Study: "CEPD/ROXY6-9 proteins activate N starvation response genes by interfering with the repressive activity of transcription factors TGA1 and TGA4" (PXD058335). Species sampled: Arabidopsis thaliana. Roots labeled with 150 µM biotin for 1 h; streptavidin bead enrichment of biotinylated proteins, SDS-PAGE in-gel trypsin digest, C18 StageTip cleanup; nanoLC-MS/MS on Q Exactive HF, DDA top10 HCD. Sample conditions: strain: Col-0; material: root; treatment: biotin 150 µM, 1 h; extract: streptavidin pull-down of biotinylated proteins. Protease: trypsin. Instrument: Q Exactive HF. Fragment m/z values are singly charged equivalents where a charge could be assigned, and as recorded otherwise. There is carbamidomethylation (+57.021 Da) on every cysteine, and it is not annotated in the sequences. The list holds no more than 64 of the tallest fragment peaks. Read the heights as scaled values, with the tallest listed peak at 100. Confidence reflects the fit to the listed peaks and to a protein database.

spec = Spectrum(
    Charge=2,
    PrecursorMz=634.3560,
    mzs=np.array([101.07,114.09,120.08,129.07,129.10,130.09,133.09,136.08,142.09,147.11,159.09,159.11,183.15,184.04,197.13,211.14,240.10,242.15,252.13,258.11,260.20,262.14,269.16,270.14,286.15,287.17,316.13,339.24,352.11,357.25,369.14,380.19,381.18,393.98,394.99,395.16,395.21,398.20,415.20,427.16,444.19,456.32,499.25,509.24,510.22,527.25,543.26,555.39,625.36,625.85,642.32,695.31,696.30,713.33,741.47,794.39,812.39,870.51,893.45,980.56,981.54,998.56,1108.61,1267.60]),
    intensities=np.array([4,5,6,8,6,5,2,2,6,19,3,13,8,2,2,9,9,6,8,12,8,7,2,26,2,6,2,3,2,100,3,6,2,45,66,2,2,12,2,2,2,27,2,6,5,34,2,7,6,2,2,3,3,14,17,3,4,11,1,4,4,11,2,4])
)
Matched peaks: 147.11 is y1 +K | 260.20 is y2 +L | 357.25 is y3 +P | 456.32 is y4 +V | 555.39 is y5 +V | 741.47 is y6 +W | 870.51 is y7 +E | 998.56 is y8 +Q | 142.09 is b1 +(+27.99)-L | 270.14 is b2 +Q | 398.20 is b3 +Q | 527.25 is b4 +E | 713.33 is b5 +W | 812.39 is b6 +V | 129.10 is y1-18 | 130.09 is y1-17 | 339.24 is y3-18 | 980.56 is y8-18 | 981.54 is y8-17 | 1108.61 is y9-18 | 252.13 is b2-18 | 380.19 is b3-18 | 381.18 is b3-17 | 509.24 is b4-18 | 510.22 is b4-17 | 695.31 is b5-18 | 696.30 is b5-17 | 794.39 is b6-18 | 893.45 is b7-18 | 114.09 is a1 | 242.15 is a2 | 499.25 is a4 | 625.36 is p-18^2 | 183.15 is internal PL-28 | 197.13 is internal VP | 211.14 is internal PL | 240.10 is internal QE-18 | 258.11 is internal QE | 286.15 is internal WV | 316.13 is internal EW | 415.20 is internal EWV | 444.19 is internal QEW | 543.26 is internal QEWV | 101.07 is imm Q | 159.09 is imm W
Peptide: (+27.99)-LQQEWVVPLK (0.75)